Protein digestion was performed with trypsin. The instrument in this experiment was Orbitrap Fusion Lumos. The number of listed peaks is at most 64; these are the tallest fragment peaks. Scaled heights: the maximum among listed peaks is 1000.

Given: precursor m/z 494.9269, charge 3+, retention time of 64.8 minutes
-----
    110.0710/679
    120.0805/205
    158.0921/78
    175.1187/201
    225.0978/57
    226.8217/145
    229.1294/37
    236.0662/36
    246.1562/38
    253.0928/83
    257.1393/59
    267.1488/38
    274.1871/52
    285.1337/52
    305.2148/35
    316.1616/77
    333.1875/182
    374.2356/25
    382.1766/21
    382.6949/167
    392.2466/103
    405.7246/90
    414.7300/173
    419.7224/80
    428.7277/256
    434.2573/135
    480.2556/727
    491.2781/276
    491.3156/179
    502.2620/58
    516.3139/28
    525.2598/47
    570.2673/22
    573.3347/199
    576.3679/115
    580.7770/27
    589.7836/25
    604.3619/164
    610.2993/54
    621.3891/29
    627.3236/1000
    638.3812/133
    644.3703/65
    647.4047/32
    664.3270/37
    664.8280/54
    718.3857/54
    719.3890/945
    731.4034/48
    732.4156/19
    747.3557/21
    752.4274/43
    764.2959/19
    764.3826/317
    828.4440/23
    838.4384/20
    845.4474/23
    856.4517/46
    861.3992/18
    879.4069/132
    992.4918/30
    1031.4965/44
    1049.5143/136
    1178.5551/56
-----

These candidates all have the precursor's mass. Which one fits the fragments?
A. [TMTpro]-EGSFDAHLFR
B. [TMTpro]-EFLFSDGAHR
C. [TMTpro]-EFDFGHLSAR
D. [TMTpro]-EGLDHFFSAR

D.

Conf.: confident
Fragment ions: 175.1187 [y1+] | 246.1562 [y2+] | 333.1875 [y3+] | 480.2556 [y4+] | 627.3236 [y5+] | 764.3826 [y6+] | 382.6949 [y6++] | 879.4069 [y7+] | 992.4918 [y8+] | 1049.5143 [y9+] | 525.2598 [y9++] | 434.2573 [b1+] | 491.2781 [b2+] | 604.3619 [b3+] | 719.3890 [b4+] | 856.4517 [b5+] | 428.7277 [b5++] | 502.2620 [b6++] | 158.0921 [y1-NH3+] | 229.1294 [y2-NH3+] | 316.1616 [y3-NH3+] | 610.2993 [y5-NH3+] | 747.3557 [y6-NH3+] | 861.3992 [y7-H2O+] | 1031.4965 [y9-H2O+] | 838.4384 [b5-H2O+] | 419.7224 [b5-H2O++] | 576.3679 [a3+] | 225.0978 [internal DH-CO] | 253.0928 [internal DH] | 257.1393 [internal HF-CO] | 285.1337 [internal HF] | 382.1766 [internal FFS] | 110.0710 [H immonium] | 120.0805 [F immonium] | 305.2148 [intact tag]
Probably co-isolated: [TMTpro]-SVFNSAGLEVR, charge 3, m/z 494.94; its peaks: 274.1871 [y2+] | 491.3156 [b2+] | 516.3139 [y4+] | 573.3347 [y5+] | 638.3812 [b3+] | 644.3703 [y6+] | 731.4034 [y7+] | 752.4274 [b4+] | 845.4474 [y8+]